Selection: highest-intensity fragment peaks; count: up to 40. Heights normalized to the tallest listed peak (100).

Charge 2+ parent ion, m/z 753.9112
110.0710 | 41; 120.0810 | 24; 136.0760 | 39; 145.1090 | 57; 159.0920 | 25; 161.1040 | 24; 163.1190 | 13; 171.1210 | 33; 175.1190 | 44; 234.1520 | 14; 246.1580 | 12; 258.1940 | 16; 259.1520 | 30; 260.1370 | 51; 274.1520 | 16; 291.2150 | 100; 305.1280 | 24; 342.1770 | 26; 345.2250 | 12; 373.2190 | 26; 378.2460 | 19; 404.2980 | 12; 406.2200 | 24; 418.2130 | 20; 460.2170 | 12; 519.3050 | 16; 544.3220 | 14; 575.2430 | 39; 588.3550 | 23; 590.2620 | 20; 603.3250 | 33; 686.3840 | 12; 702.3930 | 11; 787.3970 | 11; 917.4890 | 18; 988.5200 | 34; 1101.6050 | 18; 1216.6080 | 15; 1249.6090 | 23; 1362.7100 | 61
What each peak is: imm(F) (120.08), tag ion (145.11), y1 (175.12), b1 (259.15), y3-17 (342.18), b2 (406.22), b3 (519.31), y5 (603.33), y6 (702.39), y8 (917.49), y9 (988.52), y10 (1101.61)
Rank 1: (+144.10)-NFLASQVPFPSR - 0.99
Modifications: an iTRAQ 4-plex tag on the N-terminus
Formula: C67[13C]3H107N18[15N]O18
Precursor mass error: -2.3 ppm
Matched intensity: 32%
Bond coverage: 7 of 11
Source protein: 3-hydroxyacyl-CoA dehydrogenase type-2 (Hsd17b10, O08756)
Protein positions: 215-226
Precursor neutral mass: 1505.808 Da

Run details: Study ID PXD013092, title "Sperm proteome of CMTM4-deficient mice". Origin (species): Mus musculus. Sample details: material: sperm; itraq mix: Cmtm4 knockout and wild type. Proteolysis: trypsin. Run on Q Exactive.